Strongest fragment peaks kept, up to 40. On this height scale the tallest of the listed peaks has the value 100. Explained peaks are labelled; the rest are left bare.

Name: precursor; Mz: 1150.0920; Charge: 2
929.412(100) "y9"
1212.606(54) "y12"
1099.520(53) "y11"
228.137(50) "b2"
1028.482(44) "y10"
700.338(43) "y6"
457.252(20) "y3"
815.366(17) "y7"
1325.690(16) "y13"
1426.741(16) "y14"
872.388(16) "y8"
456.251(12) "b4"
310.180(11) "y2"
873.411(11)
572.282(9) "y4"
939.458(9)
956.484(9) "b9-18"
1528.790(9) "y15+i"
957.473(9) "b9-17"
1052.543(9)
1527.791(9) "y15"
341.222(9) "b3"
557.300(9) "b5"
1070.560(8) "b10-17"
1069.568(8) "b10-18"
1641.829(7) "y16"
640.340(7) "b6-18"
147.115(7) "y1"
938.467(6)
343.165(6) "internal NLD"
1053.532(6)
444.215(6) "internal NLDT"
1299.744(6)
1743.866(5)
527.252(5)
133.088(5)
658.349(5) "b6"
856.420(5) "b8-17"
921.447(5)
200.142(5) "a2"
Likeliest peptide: LNLDTTNTTILAVGGN(deam)GADFYK (almost certain, 99%)
Elemental formula: C101H159N25O36; Theoretical neutral mass: 2298.1380 Da; Mass error: +13.7 ppm; Intensity explained: 90%; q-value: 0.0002; Order taken from the database: L1-N2, G17-A18

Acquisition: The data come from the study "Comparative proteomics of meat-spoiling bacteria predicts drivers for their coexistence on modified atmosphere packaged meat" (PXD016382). Experimental condition: material: bacterial cells; medium: meat simulation medium; time: exponential growth phase. Digestion of the proteins employed trypsin. These are HCD spectra acquired on Q Exactive HF-X.